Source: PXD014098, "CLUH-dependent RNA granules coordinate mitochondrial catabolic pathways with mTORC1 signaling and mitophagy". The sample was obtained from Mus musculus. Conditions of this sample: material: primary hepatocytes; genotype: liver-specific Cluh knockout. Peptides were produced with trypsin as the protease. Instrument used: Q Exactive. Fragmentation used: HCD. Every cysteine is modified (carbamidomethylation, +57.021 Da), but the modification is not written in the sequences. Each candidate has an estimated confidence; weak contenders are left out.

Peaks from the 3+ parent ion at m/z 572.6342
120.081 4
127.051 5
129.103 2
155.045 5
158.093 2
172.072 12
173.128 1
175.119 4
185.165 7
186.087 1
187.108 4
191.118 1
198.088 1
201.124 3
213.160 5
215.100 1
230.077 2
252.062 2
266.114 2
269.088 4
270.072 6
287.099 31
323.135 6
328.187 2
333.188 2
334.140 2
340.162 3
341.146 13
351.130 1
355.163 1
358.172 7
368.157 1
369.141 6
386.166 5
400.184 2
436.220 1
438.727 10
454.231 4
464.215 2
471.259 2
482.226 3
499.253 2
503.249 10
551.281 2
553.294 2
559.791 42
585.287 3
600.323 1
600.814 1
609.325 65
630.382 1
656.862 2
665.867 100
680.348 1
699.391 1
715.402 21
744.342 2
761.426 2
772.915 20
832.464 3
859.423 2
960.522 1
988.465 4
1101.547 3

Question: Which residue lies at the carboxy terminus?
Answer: Arginine, R.

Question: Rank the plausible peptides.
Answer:
1. GNDVLVIECNLRASR | near certain, 99%

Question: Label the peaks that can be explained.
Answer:
175.119 → y1
333.188 → y3
438.727 → y7^2
503.249 → y8^2
559.791 → y9^2
609.325 → y10^2
665.867 → y11^2
715.402 → y12^2
772.915 → y13^2
172.072 → b2
287.099 → b3
386.166 → b4
499.253 → b5
158.093 → y1-17
699.391 → y6-17
859.423 → y7-17
988.465 → y8-17
1101.547 → y9-17
551.281 → y9-17^2
600.323 → y10-18^2
600.814 → y10-17^2
656.862 → y11-18^2
155.045 → b2-17
269.088 → b3-18
270.072 → b3-17
368.157 → b4-18
369.141 → b4-17
482.226 → b5-17
358.172 → a4
471.259 → a5
185.165 → internal-VL-28
213.160 → internal-VL
230.077 → internal-ND
328.187 → internal-DVL

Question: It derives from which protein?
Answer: Carbamoyl-phosphate synthase [ammonia], mitochondrial (Cps1, Q8C196), residues 1248 to 1262.

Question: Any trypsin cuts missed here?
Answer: 1, C-terminal to R12.

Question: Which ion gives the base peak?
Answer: The peak at m/z 665.867 is the ion y11^2, which here means the last 11 residues (LVIECNLRASR), charge 2+.

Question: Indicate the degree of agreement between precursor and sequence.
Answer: The theoretical m/z is 572.6334, which gives an error of +1.3 ppm.